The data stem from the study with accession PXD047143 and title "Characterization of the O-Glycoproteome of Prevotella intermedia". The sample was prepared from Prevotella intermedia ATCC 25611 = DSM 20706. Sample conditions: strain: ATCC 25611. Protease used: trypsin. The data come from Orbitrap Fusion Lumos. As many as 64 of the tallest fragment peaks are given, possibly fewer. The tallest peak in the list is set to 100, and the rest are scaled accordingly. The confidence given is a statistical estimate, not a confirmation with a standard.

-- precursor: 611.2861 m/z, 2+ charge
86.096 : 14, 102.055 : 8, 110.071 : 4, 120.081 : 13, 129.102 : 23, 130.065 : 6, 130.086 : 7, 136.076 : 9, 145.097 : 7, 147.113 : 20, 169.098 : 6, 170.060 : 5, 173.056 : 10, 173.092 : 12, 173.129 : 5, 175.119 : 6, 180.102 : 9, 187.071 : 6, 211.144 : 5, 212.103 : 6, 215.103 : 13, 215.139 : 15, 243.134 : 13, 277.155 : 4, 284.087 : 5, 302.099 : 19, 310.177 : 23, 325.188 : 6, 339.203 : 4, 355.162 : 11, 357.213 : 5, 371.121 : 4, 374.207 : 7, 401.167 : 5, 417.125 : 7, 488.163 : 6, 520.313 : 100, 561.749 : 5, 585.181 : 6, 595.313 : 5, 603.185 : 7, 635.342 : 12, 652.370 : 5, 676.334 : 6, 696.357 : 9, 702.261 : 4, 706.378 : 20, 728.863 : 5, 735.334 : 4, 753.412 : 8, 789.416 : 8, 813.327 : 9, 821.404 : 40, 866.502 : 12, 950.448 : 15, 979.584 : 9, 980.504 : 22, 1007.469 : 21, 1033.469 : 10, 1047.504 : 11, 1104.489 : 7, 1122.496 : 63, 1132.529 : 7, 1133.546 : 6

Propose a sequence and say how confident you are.
VN[Deamidated]GEDADPLYK, 99%

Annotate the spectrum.
y1 at 147.113 | y2 at 310.177 | y4 at 520.313 | y5 at 635.342 | y6 at 706.378 | y7 at 821.404 | y8 at 950.448 | y9 at 1007.469 | y10 at 1122.496 | y10^2 at 561.749 | b2 at 215.103 | b4 at 401.167 | b7 at 702.261 | y1-18 at 129.102 | y1-17 at 130.086 | y10-18 at 1104.489 | internal N[Deamidated]G at 173.056 | internal GE at 187.071 | internal PL at 211.144 | internal LY at 277.155 | internal N[Deamidated]GE-18 at 284.087 | internal N[Deamidated]GE at 302.099 | internal PLY at 374.207 | internal N[Deamidated]GED at 417.125 | imm. L/I at 86.096 | imm. E at 102.055 | imm. Y at 136.076